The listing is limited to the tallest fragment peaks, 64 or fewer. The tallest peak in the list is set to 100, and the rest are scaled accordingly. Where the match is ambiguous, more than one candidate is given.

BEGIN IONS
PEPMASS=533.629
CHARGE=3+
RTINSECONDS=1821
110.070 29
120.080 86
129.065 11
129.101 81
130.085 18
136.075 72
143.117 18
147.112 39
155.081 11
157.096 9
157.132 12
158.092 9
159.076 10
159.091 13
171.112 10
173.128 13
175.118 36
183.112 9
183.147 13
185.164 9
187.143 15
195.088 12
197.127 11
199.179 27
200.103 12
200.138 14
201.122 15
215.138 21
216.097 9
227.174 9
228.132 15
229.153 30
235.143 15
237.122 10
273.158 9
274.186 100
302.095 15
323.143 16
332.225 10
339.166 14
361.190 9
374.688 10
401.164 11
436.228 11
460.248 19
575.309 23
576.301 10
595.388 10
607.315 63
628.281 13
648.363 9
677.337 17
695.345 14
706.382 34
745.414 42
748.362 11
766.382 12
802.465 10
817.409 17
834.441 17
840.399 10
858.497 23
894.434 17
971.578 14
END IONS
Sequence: VGDEVQIIGLGADGKK - very strong
Chemical formula: C69H119N19O24; Matched intensity: 24%; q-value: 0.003; Stretches of unproven order: V1-G2, D3-E4, V5-Q6, G9-L10, G11-D13, G14-K15
Peak assignments: 147.112 y1, 332.225 y3, 575.309 y6, 745.414 y8, 858.497 y9, 971.578 y10, 157.096 b2, 401.164 b4, 628.281 b6, 130.085 y1-17, 129.101 a2, 228.132 int GLG, 302.095 int GDE

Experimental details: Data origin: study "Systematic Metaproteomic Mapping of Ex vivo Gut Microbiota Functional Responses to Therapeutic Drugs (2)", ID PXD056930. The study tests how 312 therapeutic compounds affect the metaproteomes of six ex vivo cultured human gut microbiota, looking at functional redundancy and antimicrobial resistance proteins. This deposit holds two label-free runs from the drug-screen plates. Experimental condition: organism: human gut metagenome; material: feces (ex vivo cultured gut microbiota). Protein digestion was performed with trypsin. The measurements used Orbitrap Exploris 480 as the mass spectrometer and HCD for fragmentation.